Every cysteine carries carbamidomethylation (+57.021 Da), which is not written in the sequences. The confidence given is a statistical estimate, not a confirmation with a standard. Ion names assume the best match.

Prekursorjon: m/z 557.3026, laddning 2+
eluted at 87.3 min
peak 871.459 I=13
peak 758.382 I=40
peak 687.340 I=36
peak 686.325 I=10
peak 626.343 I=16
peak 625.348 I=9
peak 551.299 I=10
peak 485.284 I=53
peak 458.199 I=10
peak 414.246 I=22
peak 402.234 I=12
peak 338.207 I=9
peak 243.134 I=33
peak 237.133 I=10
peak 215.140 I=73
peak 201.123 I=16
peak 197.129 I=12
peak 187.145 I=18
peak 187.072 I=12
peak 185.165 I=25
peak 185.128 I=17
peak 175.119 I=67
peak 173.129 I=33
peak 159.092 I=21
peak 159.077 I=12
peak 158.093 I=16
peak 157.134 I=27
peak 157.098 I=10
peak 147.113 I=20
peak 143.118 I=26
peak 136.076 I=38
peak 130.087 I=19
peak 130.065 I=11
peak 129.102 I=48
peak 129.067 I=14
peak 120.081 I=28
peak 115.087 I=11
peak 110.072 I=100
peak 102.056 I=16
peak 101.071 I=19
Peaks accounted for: 175.119 -> y1, 414.246 -> y4, 485.284 -> y5, 687.340 -> y7, 758.382 -> y8, 871.459 -> y9, 243.134 -> b2, 158.093 -> y1-NH3, 338.207 -> b3-H2O, 102.056 -> a1, 215.140 -> a2
Top hit: ELLASDAPAAR, probability 0.90
Precursor error: +7.2 ppm; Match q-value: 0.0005; From protein: Acetate kinase (ackA, A0ABR4R9F8); Order not fixed by the main ion series: E1-L2, S5-D6, P8-A10

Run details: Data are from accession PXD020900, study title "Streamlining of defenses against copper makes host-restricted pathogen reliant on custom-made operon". Taxonomy: Bordetella bronchiseptica. The sample: material: cells; medium: Stainer-Scholte medium. The protein sample was treated with trypsin for digestion. MS instrument: Q Exactive.